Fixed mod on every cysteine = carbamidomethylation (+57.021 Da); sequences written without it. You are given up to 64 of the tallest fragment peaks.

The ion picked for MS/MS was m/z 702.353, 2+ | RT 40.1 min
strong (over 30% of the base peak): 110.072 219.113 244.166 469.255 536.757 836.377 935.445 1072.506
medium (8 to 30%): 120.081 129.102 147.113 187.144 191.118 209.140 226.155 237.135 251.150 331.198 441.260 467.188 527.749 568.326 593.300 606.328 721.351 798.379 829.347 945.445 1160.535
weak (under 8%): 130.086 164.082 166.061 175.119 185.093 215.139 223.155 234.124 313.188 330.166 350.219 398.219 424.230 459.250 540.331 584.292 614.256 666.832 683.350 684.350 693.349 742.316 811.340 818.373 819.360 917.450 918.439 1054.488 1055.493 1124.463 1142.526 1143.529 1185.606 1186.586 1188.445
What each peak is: Imm-H = 110.072, Imm-F = 120.081, y1-H2O = 129.102, y1-NH3 = 130.086, y1 = 147.113, internal SP = 185.093, a2 = 191.118, internal HV-CO = 209.140, b2 = 219.113, internal IH-CO = 223.155, y2-H2O = 226.155, internal HV = 237.135, y2 = 244.166, internal IH = 251.150, y3-H2O = 313.188, y3 = 331.198, internal IHV = 350.219, internal FIH = 398.219, a4 = 441.260, internal HVDD = 467.188, b4 = 469.255, y9-H2O++ = 527.749, y9++ = 536.757, a5 = 540.331, b5 = 568.326, y10-H2O++ = 584.292, y10++ = 593.300, y5 = 606.328, y11++ = 666.832, b6 = 683.350, parent-H2O++ = 693.349, y6 = 721.351, b7 = 798.379, y7-H2O = 818.373, y7 = 836.377, a8 = 917.450, y8 = 935.445, b8 = 945.445, y9-H2O = 1054.488, b9-H2O = 1055.493, y9 = 1072.506, b10-H2O = 1142.526, b10-H2O isotope = 1143.529, b10 = 1160.535
Peptide call: AFIHVDDFQSPK, probability 99%
Modifications: none; Bond coverage: 11 of 11; Residues whose order the peaks leave open: none

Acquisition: Organism: Homo sapiens. The technique used to fragment the peptides was HCD.